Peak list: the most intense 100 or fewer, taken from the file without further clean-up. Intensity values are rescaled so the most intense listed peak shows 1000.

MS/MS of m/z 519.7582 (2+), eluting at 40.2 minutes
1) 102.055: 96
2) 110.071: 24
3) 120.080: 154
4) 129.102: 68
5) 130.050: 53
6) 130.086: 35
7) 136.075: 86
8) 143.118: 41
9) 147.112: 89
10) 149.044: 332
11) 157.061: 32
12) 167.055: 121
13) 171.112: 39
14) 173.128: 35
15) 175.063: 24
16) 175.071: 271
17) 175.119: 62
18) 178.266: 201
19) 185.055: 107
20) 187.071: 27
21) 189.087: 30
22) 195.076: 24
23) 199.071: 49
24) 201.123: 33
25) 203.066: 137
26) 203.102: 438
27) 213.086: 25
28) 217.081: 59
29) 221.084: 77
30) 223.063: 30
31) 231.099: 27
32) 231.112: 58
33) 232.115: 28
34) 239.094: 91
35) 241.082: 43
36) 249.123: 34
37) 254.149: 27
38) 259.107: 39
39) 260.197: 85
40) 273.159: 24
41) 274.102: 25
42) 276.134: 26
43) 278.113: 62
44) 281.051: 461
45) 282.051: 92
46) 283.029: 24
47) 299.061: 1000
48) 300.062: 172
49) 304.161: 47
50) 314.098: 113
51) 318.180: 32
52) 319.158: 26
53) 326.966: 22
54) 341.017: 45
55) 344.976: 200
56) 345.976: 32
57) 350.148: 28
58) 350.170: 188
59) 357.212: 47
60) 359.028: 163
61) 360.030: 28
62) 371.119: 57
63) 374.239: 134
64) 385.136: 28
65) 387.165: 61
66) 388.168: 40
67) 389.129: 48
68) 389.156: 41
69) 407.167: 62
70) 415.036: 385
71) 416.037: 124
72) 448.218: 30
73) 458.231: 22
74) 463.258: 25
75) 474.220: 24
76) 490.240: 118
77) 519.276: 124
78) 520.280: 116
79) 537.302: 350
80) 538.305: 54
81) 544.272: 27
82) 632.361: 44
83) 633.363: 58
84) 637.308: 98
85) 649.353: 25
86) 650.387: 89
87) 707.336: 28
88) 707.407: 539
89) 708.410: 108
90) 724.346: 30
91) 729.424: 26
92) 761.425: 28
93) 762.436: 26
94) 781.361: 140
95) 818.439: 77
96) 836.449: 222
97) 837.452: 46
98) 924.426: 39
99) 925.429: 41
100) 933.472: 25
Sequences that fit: {"DSEGIYNLK": "firm"}
Chemical formula: C45H71N11O17
Backbone bonds with an ion: 7 of 8
From protein: Carboxymethylenebutenolidase homolog (CMBL, A0A096MSN0)
Residues: 160-168
What each peak is: imm. E = 102.055, y1-H2O = 129.102, y1-NH3 = 130.086, imm. Y = 136.075, y1 = 147.112, a2 = 175.071, b2-H2O = 185.055, b2 = 203.066, y2 = 260.197, int. SEG = 274.102, b3-H2O = 314.098, y3-NH3 = 357.212, b4-H2O = 371.119, y3 = 374.239, b4 = 389.129, int. GIYN = 448.218, y4 = 537.302, y4 isotope = 538.305, y5-NH3 = 633.363, y5 = 650.387, y6 = 707.407, y6 isotope = 708.410, y7-H2O = 818.439, y7 = 836.449, y7 isotope = 837.452

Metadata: The sample: organism: Papio (baboon). The digesting enzyme was trypsin. Data were collected with HCD fragmentation on Orbitrap Fusion Lumos.